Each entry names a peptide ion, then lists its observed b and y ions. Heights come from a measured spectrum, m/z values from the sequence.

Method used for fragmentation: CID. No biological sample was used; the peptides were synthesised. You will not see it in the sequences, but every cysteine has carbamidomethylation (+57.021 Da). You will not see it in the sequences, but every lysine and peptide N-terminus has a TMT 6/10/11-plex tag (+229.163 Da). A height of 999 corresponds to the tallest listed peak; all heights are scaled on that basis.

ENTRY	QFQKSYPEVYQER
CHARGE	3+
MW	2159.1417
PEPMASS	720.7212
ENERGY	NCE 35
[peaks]
1240.709 [60] [b6]
1170.543 [130] [y9]
1083.510 [130] [y8]
1077.646 [20] [b5]
993.522 [629] [b12++]
990.614 [20] [b4]
929.001 [260] [b11++]
920.447 [829] [y7]
901.967 [589] [y12++]
864.972 [310] [b10++]
828.433 [150] [y11++]
823.394 [70] [y6]
783.440 [470] [b9++]
764.404 [140] [y10++]
733.906 [659] [b8++]
694.352 [290] [y5]
669.385 [80] [b7++]
633.356 [80] [b3]
620.858 [999] [b6++]
595.283 [90] [y4]
542.259 [10] [y8++]
539.326 [350] [b5++]
505.297 [100] [b2]
495.810 [140] [b4++]
460.727 [20] [y7++]
432.220 [30] [y3]
358.229 [150] [b1]
304.162 [20] [y2]
END

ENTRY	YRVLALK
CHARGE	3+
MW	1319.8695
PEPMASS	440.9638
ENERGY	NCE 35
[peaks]
945.608 [10] [b6]
832.524 [20] [b5]
772.549 [80] [y5]
673.481 [160] [y4]
560.397 [569] [y3]
549.335 [20] [b2]
489.360 [559] [y2]
473.308 [240] [b6++]
464.829 [60] [y6++]
416.766 [260] [b5++]
393.234 [30] [b1]
381.247 [230] [b4++]
376.276 [999] [y1]
337.244 [20] [y4++]
324.705 [60] [b3++]
275.171 [430] [b2++]
245.184 [10] [y2++]
188.642 [40] [y1++]
END

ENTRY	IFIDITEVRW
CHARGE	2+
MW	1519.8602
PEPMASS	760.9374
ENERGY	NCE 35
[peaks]
1178.620 [410] [y9]
1160.676 [77] [b8]
1061.608 [474] [b7]
1031.552 [115] [y8]
932.565 [102] [b6]
918.468 [141] [y7]
831.518 [154] [b5]
803.441 [833] [y6]
718.434 [999] [b4]
690.357 [64] [y5]
658.892 [295] [b9++]
603.407 [141] [b3]
589.309 [26] [y4]
516.280 [13] [y8++]
490.323 [179] [b2]
460.267 [563] [y3]
361.198 [26] [y2]
343.254 [205] [b1]
END

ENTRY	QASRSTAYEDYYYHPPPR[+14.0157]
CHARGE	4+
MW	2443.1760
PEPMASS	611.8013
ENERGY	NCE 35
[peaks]
982.952 [120] [b14++]
914.423 [949] [b13++]
886.899 [10] [y14++]
843.383 [10] [y13++]
832.891 [809] [b12++]
792.859 [10] [y12++]
780.415 [30] [y6]
759.431 [10] [b5]
757.341 [30] [y11++]
752.690 [90] [b17+++]
751.360 [370] [b11++]
720.339 [20] [b16+++]
696.325 [20] [y17+++]
687.988 [40] [b15+++]
672.399 [40] [b4]
669.828 [669] [b10++]
655.637 [260] [b14+++]
617.352 [40] [y5]
591.602 [140] [y14+++]
562.591 [20] [y13+++]
553.775 [200] [y8++]
547.793 [40] [b8++]
516.298 [20] [b3]
505.230 [20] [y11+++]
480.293 [999] [y4]
472.243 [30] [y7++]
429.266 [10] [b2]
390.711 [20] [y6++]
383.240 [90] [y3]
358.229 [10] [b1]
336.703 [10] [b4++]
309.180 [80] [y5++]
286.187 [30] [y2]
240.650 [90] [y4++]
189.135 [20] [y1]
END

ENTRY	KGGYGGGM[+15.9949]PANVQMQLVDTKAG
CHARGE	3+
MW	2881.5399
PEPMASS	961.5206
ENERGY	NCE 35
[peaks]
1700.920 [81] [y14]
1691.894 [54] [b13]
1563.835 [81] [b12]
1532.830 [135] [y12]
1464.767 [108] [b11]
1418.787 [189] [y11]
1350.724 [81] [b10]
1319.719 [567] [y10]
1191.661 [675] [y9]
1190.114 [54] [b19++]
1182.634 [594] [b8]
1148.567 [54] [y21++]
1139.590 [648] [b18++]
1120.056 [162] [y20++]
1091.545 [27] [y19++]
1082.076 [783] [b17++]
1060.620 [486] [y8]
1035.599 [189] [b7]
1032.542 [999] [b16++]
1010.014 [108] [y18++]
981.503 [54] [y17++]
978.577 [108] [b6]
976.000 [729] [b15++]
932.561 [648] [y7]
924.481 [216] [y15++]
921.556 [135] [b5]
911.971 [459] [b14++]
864.534 [135] [b4]
850.964 [243] [y14++]
846.451 [891] [b13++]
819.477 [945] [y6]
802.437 [81] [y13++]
782.421 [675] [b12++]
766.919 [54] [y12++]
732.887 [594] [b11++]
720.409 [918] [y5]
709.897 [81] [y11++]
701.471 [486] [b3]
675.866 [297] [b10++]
660.363 [54] [y10++]
644.450 [486] [b2]
640.347 [54] [b9++]
605.382 [675] [y4]
596.334 [27] [y9++]
591.821 [297] [b8++]
587.428 [216] [b1]
530.814 [81] [y8++]
518.303 [189] [b7++]
504.334 [189] [y3]
489.792 [54] [b6++]
461.282 [27] [b5++]
432.771 [54] [b4++]
END

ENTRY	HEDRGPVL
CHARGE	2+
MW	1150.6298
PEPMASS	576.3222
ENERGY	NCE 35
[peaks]
1020.542 [10] [b7]
824.421 [20] [b5]
785.415 [260] [y7]
767.400 [120] [b4]
656.373 [659] [y6]
611.299 [939] [b3]
541.346 [999] [y5]
510.775 [619] [b7++]
496.272 [949] [b2]
461.241 [110] [b6++]
412.714 [150] [b5++]
393.211 [20] [y7++]
385.245 [110] [y4]
384.204 [250] [b4++]
367.229 [240] [b1]
328.223 [20] [y3]
231.170 [30] [y2]
END

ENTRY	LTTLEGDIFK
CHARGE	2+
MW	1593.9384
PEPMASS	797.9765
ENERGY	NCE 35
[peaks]
1252.699 [320] [y9]
1219.677 [150] [b9]
1151.651 [160] [y8]
1072.609 [230] [b8]
1050.603 [180] [y7]
959.525 [999] [b7]
937.519 [350] [y6]
844.498 [80] [b6]
808.477 [390] [y5]
787.476 [410] [b5]
751.455 [120] [y4]
658.434 [240] [b4]
636.428 [999] [y3]
545.350 [190] [b3]
523.344 [310] [y2]
444.302 [140] [b2]
376.276 [220] [y1]
343.254 [190] [b1]
END

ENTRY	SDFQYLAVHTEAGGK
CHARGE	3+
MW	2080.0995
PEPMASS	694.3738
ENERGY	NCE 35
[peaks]
1153.609 [704] [b8]
1098.610 [68] [y9]
1054.541 [431] [b7]
1027.573 [68] [y8]
983.504 [159] [b6]
928.505 [295] [y7]
882.960 [45] [y14++]
870.419 [363] [b5]
853.423 [454] [b14++]
824.912 [409] [b13++]
796.401 [954] [b12++]
791.446 [999] [y6]
760.883 [908] [b11++]
751.912 [295] [y12++]
707.356 [204] [b4]
690.398 [23] [y5]
687.883 [91] [y11++]
645.838 [885] [b9++]
606.351 [91] [y10++]
579.298 [68] [b3]
561.356 [795] [y4]
549.809 [159] [y9++]
514.290 [91] [y8++]
490.319 [885] [y3]
464.756 [386] [y7++]
433.297 [227] [y2]
432.229 [182] [b2]
396.227 [45] [y6++]
376.276 [545] [y1]
345.703 [23] [y5++]
317.202 [23] [b1]
END

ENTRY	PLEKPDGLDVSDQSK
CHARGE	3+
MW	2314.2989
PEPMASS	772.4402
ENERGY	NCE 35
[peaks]
1389.706 [40] [y11]
1177.626 [210] [y9]
1138.687 [20] [b6]
1007.521 [20] [y7]
970.522 [20] [b14++]
938.507 [10] [y13++]
926.608 [30] [b4]
892.494 [150] [y6]
873.986 [70] [y12++]
862.977 [130] [b12++]
805.464 [30] [b11++]
793.425 [60] [y5]
761.948 [30] [b10++]
712.414 [270] [b9++]
706.393 [30] [y4]
695.357 [10] [y11++]
654.900 [30] [b8++]
598.358 [20] [b7++]
591.366 [160] [y3]
569.847 [999] [b6++]
560.806 [10] [y8++]
463.308 [70] [y2]
440.307 [20] [b2]
376.276 [30] [y1]
END

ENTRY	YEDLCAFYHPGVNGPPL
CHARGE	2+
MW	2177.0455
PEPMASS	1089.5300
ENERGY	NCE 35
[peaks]
1852.853 [60] [b14]
1795.831 [20] [b13]
1785.827 [30] [y16]
1681.788 [40] [b12]
1656.784 [40] [y15]
1582.720 [20] [b11]
1541.757 [200] [y14]
1525.698 [40] [b10]
1428.646 [999] [b9]
1291.587 [549] [b8]
1268.642 [40] [y12]
1197.605 [60] [y11]
1128.523 [350] [b7]
1050.537 [80] [y10]
1023.983 [60] [b16++]
981.455 [190] [b6]
975.456 [220] [b15++]
926.930 [390] [b14++]
910.418 [120] [b5]
898.419 [460] [b13++]
893.417 [10] [y16++]
887.473 [100] [y9]
841.398 [220] [b12++]
828.896 [10] [y15++]
791.864 [100] [b11++]
763.353 [20] [b10++]
750.414 [879] [y8]
714.840 [90] [y13++]
653.362 [30] [y7]
637.303 [460] [b3]
522.276 [90] [b2]
497.272 [10] [y5]
393.234 [40] [b1]
383.229 [10] [y4]
326.207 [80] [y3]
END

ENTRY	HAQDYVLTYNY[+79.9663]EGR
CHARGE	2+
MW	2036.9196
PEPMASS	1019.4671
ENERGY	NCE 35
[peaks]
1863.815 [50] [b13]
1806.794 [70] [b12]
1677.751 [30] [b11]
1671.705 [170] [y13]
1472.609 [120] [y11]
1434.721 [80] [b10]
1357.582 [839] [y10]
1320.679 [50] [b9]
1194.519 [170] [y9]
1157.615 [120] [b8]
1095.451 [390] [y8]
1056.568 [380] [b7]
982.367 [480] [y7]
943.484 [529] [b6]
932.411 [70] [b13++]
903.901 [50] [b12++]
881.319 [280] [y6]
844.415 [310] [b5]
839.379 [30] [b11++]
836.356 [10] [y13++]
800.838 [30] [y12++]
736.808 [10] [y11++]
718.256 [140] [y5]
717.864 [20] [b10++]
681.352 [999] [b4]
604.213 [50] [y4]
566.325 [120] [b3]
548.229 [10] [y8++]
438.266 [130] [b2]
367.229 [130] [b1]
END

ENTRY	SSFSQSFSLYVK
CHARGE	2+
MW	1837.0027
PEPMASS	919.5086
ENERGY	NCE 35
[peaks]
1521.815 [170] [y11]
1462.742 [470] [b11]
1434.783 [180] [y10]
1363.673 [529] [b10]
1287.715 [400] [y9]
1200.610 [599] [b9]
1087.526 [430] [b8]
1072.624 [589] [y7]
1000.494 [300] [b7]
985.592 [390] [y6]
853.425 [400] [b6]
838.524 [669] [y5]
766.393 [470] [b5]
761.411 [10] [y11++]
751.492 [300] [y4]
638.335 [999] [b4]
551.303 [220] [b3]
493.300 [80] [y6++]
475.344 [440] [y2]
404.234 [160] [b2]
376.276 [769] [y1]
317.202 [110] [b1]
END

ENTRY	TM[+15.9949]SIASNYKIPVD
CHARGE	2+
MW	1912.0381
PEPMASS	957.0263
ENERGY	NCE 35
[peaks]
1583.887 [30] [b10]
1470.803 [20] [b9]
1435.799 [10] [y11]
1235.683 [50] [y9]
1164.646 [40] [y8]
1113.545 [20] [b8]
1077.614 [20] [y7]
963.571 [20] [y6]
890.508 [130] [b12++]
840.973 [20] [b11++]
836.439 [20] [b6]
800.508 [30] [y5]
792.447 [999] [b10++]
749.406 [30] [b5]
735.905 [330] [b9++]
678.369 [30] [b4]
582.827 [20] [y8++]
565.285 [10] [b3]
443.250 [10] [y4]
331.218 [10] [b1]
330.166 [20] [y3]
END